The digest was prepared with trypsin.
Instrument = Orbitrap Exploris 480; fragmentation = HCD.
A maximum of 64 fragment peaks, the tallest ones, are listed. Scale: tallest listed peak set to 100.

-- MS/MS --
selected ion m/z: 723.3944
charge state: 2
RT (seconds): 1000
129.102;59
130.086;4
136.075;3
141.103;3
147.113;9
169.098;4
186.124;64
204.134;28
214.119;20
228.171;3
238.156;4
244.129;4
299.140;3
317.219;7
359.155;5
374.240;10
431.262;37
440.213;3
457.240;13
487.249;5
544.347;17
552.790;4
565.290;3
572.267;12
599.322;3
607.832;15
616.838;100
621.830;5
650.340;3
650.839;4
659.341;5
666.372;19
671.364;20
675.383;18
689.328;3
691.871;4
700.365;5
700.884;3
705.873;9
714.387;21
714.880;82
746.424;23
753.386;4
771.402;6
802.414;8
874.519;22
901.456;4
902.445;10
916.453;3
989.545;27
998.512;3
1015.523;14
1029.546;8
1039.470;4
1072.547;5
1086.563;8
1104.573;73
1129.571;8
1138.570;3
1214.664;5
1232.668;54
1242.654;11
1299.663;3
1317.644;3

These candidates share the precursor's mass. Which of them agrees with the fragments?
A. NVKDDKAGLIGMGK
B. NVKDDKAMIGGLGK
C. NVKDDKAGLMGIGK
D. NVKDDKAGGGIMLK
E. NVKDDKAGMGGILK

Option B.

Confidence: secure, 99%
Explained peaks:
  147.113 y1 +K
  204.134 y2 +G
  317.219 y3 +L
  374.240 y4 +G
  431.262 y5 +G
  544.347 y6 +I
  675.383 y7 +M
  746.424 y8 +A
  874.519 y9 +K
  989.545 y10 +D
  1104.573 y11 +D
  552.790 y11(2+)
  1232.668 y12 +K
  616.838 y12(2+)
  666.372 y13(2+) +V
  214.119 b2 +NV
  457.240 b4 +KD
  572.267 b5 +D
  700.365 b6 +K
  771.402 b7 +A
  902.445 b8 +M
  1015.523 b9 +I
  1072.547 b10 +G
  1129.571 b11 +G
  565.290 b11(2+)
  1242.654 b12 +L
  621.830 b12(2+)
  1299.663 b13 +G
  650.340 b13(2+)
  129.102 y1-H2O
  130.086 y1-NH3
  1086.563 y11-H2O
  1214.664 y12-H2O
  607.832 y12-H2O(2+)
  440.213 b4-NH3
  753.386 b7-H2O
  186.124 a2
  714.387 p-H2O(2+)
  714.880 p-NH3(2+)
  228.171 internal-VK
  244.129 internal-KD
  359.155 internal-KDD
  487.249 internal-KDDK
  650.839 b13(2+) isotope